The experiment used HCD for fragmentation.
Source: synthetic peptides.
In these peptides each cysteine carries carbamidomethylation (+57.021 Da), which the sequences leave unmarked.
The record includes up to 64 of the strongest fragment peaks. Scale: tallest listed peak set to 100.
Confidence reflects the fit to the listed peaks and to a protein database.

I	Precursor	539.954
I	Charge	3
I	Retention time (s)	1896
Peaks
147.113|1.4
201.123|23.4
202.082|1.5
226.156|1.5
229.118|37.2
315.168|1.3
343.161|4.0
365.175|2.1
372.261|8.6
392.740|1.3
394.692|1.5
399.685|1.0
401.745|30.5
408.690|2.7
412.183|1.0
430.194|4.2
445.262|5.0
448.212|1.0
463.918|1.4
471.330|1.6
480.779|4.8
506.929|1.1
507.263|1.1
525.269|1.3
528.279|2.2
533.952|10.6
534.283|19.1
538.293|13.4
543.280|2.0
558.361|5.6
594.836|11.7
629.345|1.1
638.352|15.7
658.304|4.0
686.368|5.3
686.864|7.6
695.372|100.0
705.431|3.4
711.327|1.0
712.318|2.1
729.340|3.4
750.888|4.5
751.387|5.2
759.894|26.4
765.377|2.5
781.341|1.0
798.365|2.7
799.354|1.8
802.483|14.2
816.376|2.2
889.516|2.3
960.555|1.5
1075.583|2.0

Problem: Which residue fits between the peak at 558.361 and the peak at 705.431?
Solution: The spacing comes out at 147.070. That corresponds to phenylalanine (F), residue mass 147.068.

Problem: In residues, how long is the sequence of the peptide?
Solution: 15 residues.

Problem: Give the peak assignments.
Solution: 147.113 -> y1, 201.123 -> a2, 202.082 -> int NS, 226.156 -> int PK, 229.118 -> b2, 315.168 -> a3, 343.161 -> b3, 372.261 -> y3, 392.740 -> y7-18(2+), 401.745 -> y7(2+), 412.183 -> b4-18, 430.194 -> b4, 445.262 -> y8(2+), 463.918 -> y13(3+), 471.330 -> y4, 480.779 -> y9(2+), 506.929 -> y14(3+), 507.263 -> y14(3+) 13C, 525.269 -> b5-18, 528.279 -> int PFSVP, 533.952 -> prec-18(3+), 534.283 -> prec-17(3+), 538.293 -> y10(2+), 543.280 -> b5, 558.361 -> y5, 594.836 -> y11(2+), 629.345 -> y12-18(2+), 638.352 -> y12(2+), 658.304 -> b6, 686.368 -> y13-18(2+), 686.864 -> y13-17(2+), 695.372 -> y13(2+), 705.431 -> y6, 711.327 -> b7-18, 712.318 -> b7-17, 729.340 -> b7, 750.888 -> y14-18(2+), 751.387 -> y14-17(2+), 759.894 -> y14(2+), 798.365 -> b8-18, 799.354 -> b8-17, 802.483 -> y7, 816.376 -> b8, 889.516 -> y8, 960.555 -> y9, 1075.583 -> y10

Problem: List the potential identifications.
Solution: {"VENSLDASPFSVPKK": 0.99}